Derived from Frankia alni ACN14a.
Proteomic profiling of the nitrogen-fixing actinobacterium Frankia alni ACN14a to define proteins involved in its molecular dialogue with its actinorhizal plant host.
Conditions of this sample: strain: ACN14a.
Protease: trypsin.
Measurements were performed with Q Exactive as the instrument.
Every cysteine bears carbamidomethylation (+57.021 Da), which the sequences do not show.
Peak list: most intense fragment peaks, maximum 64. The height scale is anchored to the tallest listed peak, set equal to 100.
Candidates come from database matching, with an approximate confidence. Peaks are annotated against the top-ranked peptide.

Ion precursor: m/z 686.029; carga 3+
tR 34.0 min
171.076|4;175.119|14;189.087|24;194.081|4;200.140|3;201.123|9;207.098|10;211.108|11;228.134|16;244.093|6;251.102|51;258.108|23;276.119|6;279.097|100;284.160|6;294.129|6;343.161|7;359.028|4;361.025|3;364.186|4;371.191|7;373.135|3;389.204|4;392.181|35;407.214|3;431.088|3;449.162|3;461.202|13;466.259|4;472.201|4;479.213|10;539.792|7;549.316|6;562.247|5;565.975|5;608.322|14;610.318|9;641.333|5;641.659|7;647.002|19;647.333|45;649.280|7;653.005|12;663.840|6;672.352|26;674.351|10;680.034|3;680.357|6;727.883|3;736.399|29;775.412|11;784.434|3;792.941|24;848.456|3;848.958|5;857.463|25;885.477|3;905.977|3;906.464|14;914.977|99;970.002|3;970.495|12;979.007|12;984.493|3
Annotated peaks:
175.119	y1
200.140	a2
211.108	b2-17
228.134	b2
244.093	int(QD)
343.161	b3
373.135	int(QDE)
466.259	y7(2+)
472.201	b4
539.792	y8(2+)
549.316	y4
608.322	y9(2+)
610.318	y14(3+)
641.333	b10(2+)
653.005	y15(3+)
663.840	y10-17(2+)
672.352	y10(2+)
680.357	prec-17(3+)
727.883	y11-17(2+)
736.399	y11(2+)
775.412	y6
784.434	y12-17(2+)
792.941	y12(2+)
848.456	y13-18(2+)
848.958	y13-18(2+) iso1
857.463	y13(2+)
905.977	y14-18(2+)
906.464	y14-17(2+)
914.977	y14(2+)
970.002	y15-18(2+)
970.495	y15-17(2+)
979.007	y15(2+)
Matches:
* VQDELKQHFRPEFLNR | high
Modified residues: none | Formula: C92H142N28O26 | Taxon: Frankia alni | Residues whose order the peaks leave open: P11-E12, F13-N15